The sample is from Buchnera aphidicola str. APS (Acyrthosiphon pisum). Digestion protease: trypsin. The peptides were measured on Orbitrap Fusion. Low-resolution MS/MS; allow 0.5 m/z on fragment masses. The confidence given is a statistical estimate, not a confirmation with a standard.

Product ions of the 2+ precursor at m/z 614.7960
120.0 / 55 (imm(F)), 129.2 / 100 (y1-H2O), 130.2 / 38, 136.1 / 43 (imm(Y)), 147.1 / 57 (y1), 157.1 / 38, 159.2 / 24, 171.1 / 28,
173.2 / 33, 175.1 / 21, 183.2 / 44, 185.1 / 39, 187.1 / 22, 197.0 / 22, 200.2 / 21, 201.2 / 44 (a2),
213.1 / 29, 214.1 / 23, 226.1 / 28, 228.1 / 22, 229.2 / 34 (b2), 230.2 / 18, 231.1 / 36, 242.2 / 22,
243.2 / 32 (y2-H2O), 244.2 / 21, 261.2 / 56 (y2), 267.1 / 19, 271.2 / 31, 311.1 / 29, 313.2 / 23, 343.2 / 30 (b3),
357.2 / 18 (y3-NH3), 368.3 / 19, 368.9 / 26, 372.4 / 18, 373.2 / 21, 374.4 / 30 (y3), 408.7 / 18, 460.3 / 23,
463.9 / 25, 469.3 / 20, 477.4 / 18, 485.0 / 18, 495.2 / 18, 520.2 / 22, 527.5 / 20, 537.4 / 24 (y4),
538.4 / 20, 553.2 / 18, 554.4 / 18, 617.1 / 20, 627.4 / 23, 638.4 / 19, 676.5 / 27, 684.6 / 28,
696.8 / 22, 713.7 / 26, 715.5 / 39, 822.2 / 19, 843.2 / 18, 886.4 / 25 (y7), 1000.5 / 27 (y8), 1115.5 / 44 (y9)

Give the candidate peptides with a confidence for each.
IDNSDFYINK
Posterior probability: 0.99
Could also be: n/a

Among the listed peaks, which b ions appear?
b2 and b3.

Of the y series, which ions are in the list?
y1, y2, y3, y4, y7, y8 and y9.

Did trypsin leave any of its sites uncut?
None.